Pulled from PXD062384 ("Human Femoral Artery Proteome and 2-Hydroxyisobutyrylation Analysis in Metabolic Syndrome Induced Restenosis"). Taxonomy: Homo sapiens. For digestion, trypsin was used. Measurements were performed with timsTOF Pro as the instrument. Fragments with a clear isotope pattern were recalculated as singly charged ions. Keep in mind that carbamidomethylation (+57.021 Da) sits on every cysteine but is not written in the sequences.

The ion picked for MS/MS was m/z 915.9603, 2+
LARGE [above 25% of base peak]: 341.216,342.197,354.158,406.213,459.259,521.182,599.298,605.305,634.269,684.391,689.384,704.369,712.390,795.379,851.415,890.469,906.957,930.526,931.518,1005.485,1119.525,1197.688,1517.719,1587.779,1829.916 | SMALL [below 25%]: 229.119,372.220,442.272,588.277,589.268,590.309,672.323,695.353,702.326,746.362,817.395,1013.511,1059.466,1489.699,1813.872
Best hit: LDLQEINN(deam)WVQAQMK
ID confidence: secure, 98%
Modified residues: deamidation on N8 | Elemental formula: C80H127N21O26S | Cleavages seen: 9 of 14 | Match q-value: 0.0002 | From protein: Pigment epithelium-derived factor (SERPINF1, P36955) | Organism: Homo sapiens | Precursor neutral mass: 1829.906 Da | Order not shown by the fragments: L1-D2, Q4-E5, Q11-A12, Q13-K15
Marked peaks: 406.213 y3 | 605.305 y5 | 704.369 y6 | 890.469 y7 | 1005.485 y8 | 1119.525 y9 | 1489.699 y12 | 229.119 b2 | 342.197 b3 | 599.298 b5 | 712.390 b6 | 588.277 y5-NH3 | 672.323 y11-H2O^2+ | 695.353 b6-NH3 | 684.391 a6 | 906.957 prec-H2O^2+